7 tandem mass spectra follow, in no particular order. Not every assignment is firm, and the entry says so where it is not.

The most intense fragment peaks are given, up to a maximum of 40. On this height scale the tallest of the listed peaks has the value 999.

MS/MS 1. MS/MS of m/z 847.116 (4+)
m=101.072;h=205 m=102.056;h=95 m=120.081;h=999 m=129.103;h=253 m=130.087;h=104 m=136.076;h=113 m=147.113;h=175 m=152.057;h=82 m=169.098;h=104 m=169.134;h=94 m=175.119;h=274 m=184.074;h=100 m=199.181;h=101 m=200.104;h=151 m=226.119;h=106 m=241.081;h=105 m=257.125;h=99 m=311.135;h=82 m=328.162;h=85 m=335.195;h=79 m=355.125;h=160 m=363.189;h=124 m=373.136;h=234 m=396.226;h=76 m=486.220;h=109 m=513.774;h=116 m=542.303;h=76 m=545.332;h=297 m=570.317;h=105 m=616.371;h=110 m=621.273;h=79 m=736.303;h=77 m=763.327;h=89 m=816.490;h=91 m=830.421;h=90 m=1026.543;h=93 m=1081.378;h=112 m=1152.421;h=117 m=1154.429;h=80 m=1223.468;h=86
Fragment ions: y1 +K at 147.113 | y3 +SE at 363.189 | y5 +EE at 621.273 | y5^2 at 311.135 | y6 +D at 736.303 | y9 +DDD at 1081.378 | y10 +A at 1152.421 | y11 +A at 1223.468 | y1-H2O at 129.103 | y1-NH3 at 130.087 | b9-H3PO4 at 1026.543 | b9-H3PO4^2 at 513.774 | b10-H3PO4^2 at 570.317 | a2 at 199.181 | internal-AQ at 200.104 | internal-QQ at 257.125 | internal-AQQ at 328.162 | internal-AADD at 373.136 | internal-ENLE at 486.220 | Q immonium at 101.072 | E immonium at 102.056 | F immonium at 120.081 | Y immonium at 136.076
Match: LIRYPS[Phospho]AENLESSFFAQQAADDDDEESEK at M+1 (0.90)
Calculated monoisotopic mass: 3383.4355 Da | Source protein: Mannose-1-phosphate guanyltransferase (NCU05937, Q7S2E1) | Precursor neutral mass: 3384.435 Da (M+1 peak)

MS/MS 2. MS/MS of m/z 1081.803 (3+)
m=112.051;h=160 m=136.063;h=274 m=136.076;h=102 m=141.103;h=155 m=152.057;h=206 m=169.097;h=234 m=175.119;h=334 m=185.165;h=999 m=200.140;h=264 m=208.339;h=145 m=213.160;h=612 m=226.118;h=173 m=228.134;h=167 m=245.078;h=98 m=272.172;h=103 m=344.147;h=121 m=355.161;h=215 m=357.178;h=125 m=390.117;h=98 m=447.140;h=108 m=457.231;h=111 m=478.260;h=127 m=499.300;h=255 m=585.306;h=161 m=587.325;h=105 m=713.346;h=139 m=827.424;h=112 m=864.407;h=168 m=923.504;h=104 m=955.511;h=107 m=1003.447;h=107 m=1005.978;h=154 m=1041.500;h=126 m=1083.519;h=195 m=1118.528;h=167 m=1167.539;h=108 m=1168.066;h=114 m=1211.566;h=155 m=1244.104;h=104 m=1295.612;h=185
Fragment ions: y1 +R at 175.119 | y4 +PQV at 499.300 | y8 at 955.511 | y8^2 at 478.260 | y10^2 +VD at 585.306 | b2 +IV at 213.160 | b4 +ED at 457.231 | y19-H3PO4^2 at 1005.978 | y20-H3PO4^2 at 1041.500 | b9-H2O at 864.407 | a2 at 185.165 | internal-PA-CO at 141.103 | internal-PA at 169.097 | internal-QV-CO at 200.140 | internal-PQ at 226.118 | internal-QV at 228.134 | internal-ED at 245.078 | internal-VED at 344.147 | internal-PAGE at 355.161 | internal-AVEG at 357.178
Match: IVEDPAGEAT[Phospho]AGETAVEGT[Phospho]DVDENGRPQVR at M+1 (0.45); else IVEDPAGEAT[Phospho]AGET[Phospho]AVEGTDVDENGRPQVR at M+1 (0.45)
Too few site-determining ions to place the modification firmly.
Source protein: Phospholipase D1 (NCU03955, Q7RZB3) | Precursor neutral mass: 3242.387 Da (M+1 peak)

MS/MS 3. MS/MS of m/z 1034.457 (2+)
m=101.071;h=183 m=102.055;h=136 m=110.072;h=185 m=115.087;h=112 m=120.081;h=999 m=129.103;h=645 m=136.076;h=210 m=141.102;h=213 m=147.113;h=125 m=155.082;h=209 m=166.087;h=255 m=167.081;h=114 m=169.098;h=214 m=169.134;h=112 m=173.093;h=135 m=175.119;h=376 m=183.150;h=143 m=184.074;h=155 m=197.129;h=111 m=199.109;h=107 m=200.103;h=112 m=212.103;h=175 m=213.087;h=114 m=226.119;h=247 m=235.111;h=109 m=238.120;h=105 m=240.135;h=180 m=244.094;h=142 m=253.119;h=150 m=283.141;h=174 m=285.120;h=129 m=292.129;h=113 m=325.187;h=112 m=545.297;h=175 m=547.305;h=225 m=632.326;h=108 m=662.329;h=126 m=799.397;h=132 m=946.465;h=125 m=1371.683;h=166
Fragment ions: y1 +R at 175.119 | y5 at 547.305 | y6 +D at 662.329 | y7 +H at 799.397 | y8 +F at 946.465 | y12 at 1371.683 | b3-H2O at 184.074 | internal-DAG at 244.094 | Q immonium at 101.071 | H immonium at 110.072 | F immonium at 120.081
Match: GGSQANT[Phospho]PTNLFHDAGLMR at M+1 (0.45); else GGS[Phospho]QANTPTNLFHDAGLMR at M+1 (0.35); else GGSQAN[Deamidated]T[Phospho]PTNLFHDAGLMR (0.05); else other (0.15)
Source protein: SH3 domain-containing protein (NCU03113, Q7SFY1) | Precursor neutral mass: 2066.899 Da (M+1 peak)

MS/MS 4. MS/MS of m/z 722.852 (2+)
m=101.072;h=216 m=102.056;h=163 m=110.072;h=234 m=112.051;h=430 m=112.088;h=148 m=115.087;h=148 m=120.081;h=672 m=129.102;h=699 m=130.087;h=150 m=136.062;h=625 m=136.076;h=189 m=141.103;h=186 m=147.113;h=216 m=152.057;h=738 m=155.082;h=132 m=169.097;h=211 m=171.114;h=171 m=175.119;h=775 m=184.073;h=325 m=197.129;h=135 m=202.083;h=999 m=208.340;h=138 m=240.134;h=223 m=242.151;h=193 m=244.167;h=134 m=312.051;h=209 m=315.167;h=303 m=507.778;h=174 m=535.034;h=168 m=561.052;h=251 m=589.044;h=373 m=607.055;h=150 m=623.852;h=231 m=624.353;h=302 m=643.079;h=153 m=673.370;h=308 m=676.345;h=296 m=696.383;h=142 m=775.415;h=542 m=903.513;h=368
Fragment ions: y1 +R at 175.119 | b2 +SN at 202.083 | b3 +L at 315.167 | y6-H3PO4 at 676.345 | y7-H3PO4 at 775.415 | y8-H3PO4 at 903.513 | b2-H2O at 184.073 | precursor-H3PO4^2 at 673.370 | Q immonium at 101.072 | R-NH3 immonium at 112.088
Match: SNLQKVS[Phospho]MTSLR at M+1 (0.80); else SNLQKVSMTS[Phospho]LR at M+1 (0.05); else SNLQKVSMT[Phospho]SLR at M+1 (0.05)
Too few site-determining ions to place the modification firmly.
Source protein: Uncharacterized protein (NCU02730, Q7SGB9) | Precursor neutral mass: 1443.689 Da (M+1 peak)

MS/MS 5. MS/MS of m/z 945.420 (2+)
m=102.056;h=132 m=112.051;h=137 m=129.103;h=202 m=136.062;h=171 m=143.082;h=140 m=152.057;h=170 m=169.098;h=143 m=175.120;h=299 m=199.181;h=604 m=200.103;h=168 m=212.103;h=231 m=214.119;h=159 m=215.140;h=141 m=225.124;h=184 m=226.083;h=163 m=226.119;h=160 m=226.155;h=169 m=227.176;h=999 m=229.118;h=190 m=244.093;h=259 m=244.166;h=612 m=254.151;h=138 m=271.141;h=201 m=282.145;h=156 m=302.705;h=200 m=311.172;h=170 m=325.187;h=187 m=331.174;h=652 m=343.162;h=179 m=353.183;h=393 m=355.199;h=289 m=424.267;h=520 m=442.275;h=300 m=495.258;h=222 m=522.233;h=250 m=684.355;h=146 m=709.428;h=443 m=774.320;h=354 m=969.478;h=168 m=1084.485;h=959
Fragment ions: no assignments
Match: not identified
Precursor neutral mass: 1888.825 Da

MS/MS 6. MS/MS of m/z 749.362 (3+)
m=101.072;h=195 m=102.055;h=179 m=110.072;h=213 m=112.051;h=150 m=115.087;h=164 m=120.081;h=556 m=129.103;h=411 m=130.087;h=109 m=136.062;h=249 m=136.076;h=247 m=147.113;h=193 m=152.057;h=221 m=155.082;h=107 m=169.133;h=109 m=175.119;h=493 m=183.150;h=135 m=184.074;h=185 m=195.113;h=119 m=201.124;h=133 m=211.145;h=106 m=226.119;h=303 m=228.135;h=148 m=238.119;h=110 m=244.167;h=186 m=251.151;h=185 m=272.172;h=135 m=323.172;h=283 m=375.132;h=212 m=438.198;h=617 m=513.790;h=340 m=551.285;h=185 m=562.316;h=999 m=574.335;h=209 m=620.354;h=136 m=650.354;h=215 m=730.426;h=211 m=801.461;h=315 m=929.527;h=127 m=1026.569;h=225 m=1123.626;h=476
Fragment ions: y1 +R at 175.119 | y7 at 730.426 | y8 +A at 801.461 | y9 +Q at 929.527 | y10 +P at 1026.569 | y10^2 at 513.790 | y11 +P at 1123.626 | y11^2 at 562.316 | b4-H3PO4 at 375.132 | internal-PPQ at 323.172 | internal-PPQD at 438.198 | internal-PPQDL at 551.285 | internal-PPQDLV at 650.354 | Q immonium at 101.072
Match: S[Phospho]M[Oxidation]SAPPQDLVPPQAGALSNLR at M+1 (0.50); else SM[Oxidation]S[Phospho]APPQDLVPPQAGALSNLR at M+1 (0.40)
Too few site-determining ions to place the modification firmly.
Source protein: IDC1 protein (ham-5, V5IN79) | Precursor neutral mass: 2245.064 Da (M+1 peak)

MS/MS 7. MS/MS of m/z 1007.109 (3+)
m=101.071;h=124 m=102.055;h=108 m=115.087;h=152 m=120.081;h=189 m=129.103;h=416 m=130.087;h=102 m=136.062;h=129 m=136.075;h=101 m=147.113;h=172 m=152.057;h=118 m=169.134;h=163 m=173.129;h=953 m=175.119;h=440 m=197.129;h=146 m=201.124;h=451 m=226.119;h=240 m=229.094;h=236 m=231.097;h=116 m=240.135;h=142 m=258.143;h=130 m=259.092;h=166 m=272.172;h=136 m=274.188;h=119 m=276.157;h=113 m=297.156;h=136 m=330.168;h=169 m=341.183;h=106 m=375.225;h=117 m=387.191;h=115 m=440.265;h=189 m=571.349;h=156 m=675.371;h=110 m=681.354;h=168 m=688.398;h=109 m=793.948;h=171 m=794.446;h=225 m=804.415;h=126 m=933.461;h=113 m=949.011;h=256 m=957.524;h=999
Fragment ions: y1 +K at 147.113 | y2 +E at 276.157 | y6 at 675.371 | y7 +E at 804.415 | b4 at 341.183 | y1-H2O at 129.103 | y1-NH3 at 130.087 | y2-H2O at 258.143 | y3-NH3 at 387.191 | Q immonium at 101.071 | E immonium at 102.055 | Y immonium at 136.075
Match: TPAAIYC[Carbamidomethyl]S[Phospho]GQIPC[Carbamidomethyl]DSEGN[Deamidated]LVEGTIQEK at M+1 (0.30); else TPAAIYC[Carbamidomethyl]SGQIPC[Carbamidomethyl]DS[Phospho]EGNLVEGTIQEK at M+2 (0.05); else TPAAIYC[Carbamidomethyl]S[Phospho]GQ[Deamidated]IPC[Carbamidomethyl]DSEGNLVEGTIQEK at M+1 (0.05); else TPAAIY[Phospho]C[Carbamidomethyl]SGQIPC[Carbamidomethyl]DSEGNLVEGTIQEK at M+2 (0.05); else other (0.55)
Precursor neutral mass: 3018.305 Da (M+1 peak)

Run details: The sample analysed here came from Neurospora crassa. enzyme=trypsin. Instrument | Q Exactive.